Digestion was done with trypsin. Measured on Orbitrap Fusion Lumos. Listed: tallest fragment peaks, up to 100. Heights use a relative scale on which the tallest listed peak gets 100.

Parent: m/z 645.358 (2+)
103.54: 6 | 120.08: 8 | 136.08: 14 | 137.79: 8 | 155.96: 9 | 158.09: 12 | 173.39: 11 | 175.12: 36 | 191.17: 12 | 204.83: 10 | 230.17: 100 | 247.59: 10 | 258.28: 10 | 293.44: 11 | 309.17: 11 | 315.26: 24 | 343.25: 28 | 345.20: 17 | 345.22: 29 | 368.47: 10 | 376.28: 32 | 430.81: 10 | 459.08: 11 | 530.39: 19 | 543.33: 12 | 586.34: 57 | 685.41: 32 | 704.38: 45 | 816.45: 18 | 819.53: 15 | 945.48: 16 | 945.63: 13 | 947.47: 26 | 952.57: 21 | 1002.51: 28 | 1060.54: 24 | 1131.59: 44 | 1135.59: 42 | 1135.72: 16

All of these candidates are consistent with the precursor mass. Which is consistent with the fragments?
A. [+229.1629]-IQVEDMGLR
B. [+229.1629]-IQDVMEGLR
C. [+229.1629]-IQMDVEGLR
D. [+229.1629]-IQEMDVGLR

(B)
A count of matched b and y ions gives 6 for A, 10 for B, 7 for C and 6 for D.

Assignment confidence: 0.99
Assignments:
175.12: y_1
345.22: y_3
704.38: y_6
947.47: y_8
343.25: b_1
586.34: b_3
685.41: b_4
816.45: b_5
945.48: b_6
1002.51: b_7
158.09: y_1-NH3
315.26: a_1
230.17: tag ion